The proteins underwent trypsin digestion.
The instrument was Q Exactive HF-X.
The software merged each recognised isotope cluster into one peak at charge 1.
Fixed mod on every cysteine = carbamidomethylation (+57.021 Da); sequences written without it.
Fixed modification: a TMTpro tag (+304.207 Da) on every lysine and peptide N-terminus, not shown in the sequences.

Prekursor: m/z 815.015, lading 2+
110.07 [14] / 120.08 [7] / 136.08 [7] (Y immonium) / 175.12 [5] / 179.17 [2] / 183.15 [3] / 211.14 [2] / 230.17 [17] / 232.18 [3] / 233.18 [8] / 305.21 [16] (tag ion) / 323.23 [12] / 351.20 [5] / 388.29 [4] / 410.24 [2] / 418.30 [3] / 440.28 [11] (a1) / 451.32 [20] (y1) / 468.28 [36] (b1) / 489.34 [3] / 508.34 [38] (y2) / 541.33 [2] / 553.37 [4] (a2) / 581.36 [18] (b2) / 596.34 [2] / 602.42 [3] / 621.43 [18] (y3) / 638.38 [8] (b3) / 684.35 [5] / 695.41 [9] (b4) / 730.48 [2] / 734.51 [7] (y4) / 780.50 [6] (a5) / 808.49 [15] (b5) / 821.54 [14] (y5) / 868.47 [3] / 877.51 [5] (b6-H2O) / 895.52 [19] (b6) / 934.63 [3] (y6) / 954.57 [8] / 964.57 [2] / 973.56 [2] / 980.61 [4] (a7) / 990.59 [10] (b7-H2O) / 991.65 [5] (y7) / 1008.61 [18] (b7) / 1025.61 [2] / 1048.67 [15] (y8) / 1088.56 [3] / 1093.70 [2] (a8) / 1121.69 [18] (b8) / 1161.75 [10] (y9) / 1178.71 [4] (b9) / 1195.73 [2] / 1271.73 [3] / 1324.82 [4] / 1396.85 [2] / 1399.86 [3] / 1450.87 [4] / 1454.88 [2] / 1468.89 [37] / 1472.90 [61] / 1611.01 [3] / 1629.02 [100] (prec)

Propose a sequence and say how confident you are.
{"YLGGLSLIGK": "99%"}

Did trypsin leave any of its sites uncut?
Zero.

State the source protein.
Armadillo repeat-containing protein 10 isoform X1 (ARMC10, A0A9F2QUN5), residues 132 to 141.

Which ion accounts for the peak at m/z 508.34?
That's y2 at m/z 508.34, in other words the last 2 residues (GK), charge 1+.

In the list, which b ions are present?
b1, b2, b3, b4, b5, b6, b7, b8 and b9.